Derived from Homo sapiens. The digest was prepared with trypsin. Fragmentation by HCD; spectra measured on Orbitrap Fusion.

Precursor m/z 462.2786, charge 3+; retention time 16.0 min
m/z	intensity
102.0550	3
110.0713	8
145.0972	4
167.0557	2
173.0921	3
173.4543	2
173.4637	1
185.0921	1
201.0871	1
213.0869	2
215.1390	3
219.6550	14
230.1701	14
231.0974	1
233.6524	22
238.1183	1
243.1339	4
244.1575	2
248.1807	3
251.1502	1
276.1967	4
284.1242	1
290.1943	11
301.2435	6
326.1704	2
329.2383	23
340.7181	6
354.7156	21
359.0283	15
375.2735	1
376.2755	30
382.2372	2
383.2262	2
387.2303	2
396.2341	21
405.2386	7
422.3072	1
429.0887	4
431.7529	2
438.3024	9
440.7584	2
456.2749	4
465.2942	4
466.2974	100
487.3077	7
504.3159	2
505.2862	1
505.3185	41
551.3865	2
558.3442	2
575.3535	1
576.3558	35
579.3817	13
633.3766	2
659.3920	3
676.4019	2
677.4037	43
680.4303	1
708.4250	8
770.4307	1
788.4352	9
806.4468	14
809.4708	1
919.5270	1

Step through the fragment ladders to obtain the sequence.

The neutral mass calculated from the precursor m/z 462.2786 and charge 3+ is 1383.814 Da.

For the y series, read from the C-terminus and start from water plus a proton (19.018):
y1 376.2755: +357.2577 = K(+229.16)
y2 505.3185: +129.0430 = E
y3 576.3558: +71.0373 = A
y4 677.4037: +101.0479 = T
y5 806.4468: +129.0431 = E
y6 919.5270: +113.0802 = L/I
Taking the last y ion from MH+ leaves 465.29 = a gap that may be H + V, after taking off the terminal +229.16 (this step gives no order)

Series: b; read from: N-terminus; start: a proton (1.007):
b1 329.2383: +328.2310 = V with the terminal +229.16
b2 466.2974: +137.0591 = H
b3 579.3817: +113.0843 = L/I
b4 708.4250: +129.0433 = E
b5 809.4708: +101.0458 = T
Between the last b ion and the whole peptide (MH+ - H2O): 557.34 = a gap, not read here

The matching sequence is (tmt)-VHLETAEK(tmt), which has a calculated mass of 1383.813 Da. The ladders do not distinguish L from I.

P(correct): 0.99
Ion assignments:
m/z 102.0550: immonium E
m/z 110.0713: immonium H
m/z 145.0972: internal-TA-CO
m/z 173.0921: internal-TA
m/z 201.0871: internal-AE
m/z 213.0869: internal-ET-H2O
m/z 215.1390: internal-LE-CO
m/z 230.1701: tag ion
m/z 231.0974: internal-ET
m/z 233.6524: b2++
m/z 243.1339: internal-LE
m/z 244.1575: y2-H2O++
m/z 251.1502: internal-HL
m/z 290.1943: b3++
m/z 301.2435: a1
m/z 329.2383: b1
m/z 354.7156: b4++
m/z 376.2755: y1
m/z 396.2341: b5-H2O++
m/z 405.2386: b5++
m/z 431.7529: b6-H2O++
m/z 438.3024: a2
m/z 440.7584: b6++
m/z 456.2749: parent-H2O+++
m/z 466.2974: b2
m/z 487.3077: y2-H2O
m/z 505.3185: y2
m/z 551.3865: a3
m/z 558.3442: y3-H2O
m/z 576.3558: y3
m/z 579.3817: b3
m/z 659.3920: y4-H2O
m/z 677.4037: y4
m/z 680.4303: a4
m/z 708.4250: b4
m/z 788.4352: y5-H2O
m/z 806.4468: y5
m/z 809.4708: b5
m/z 919.5270: y6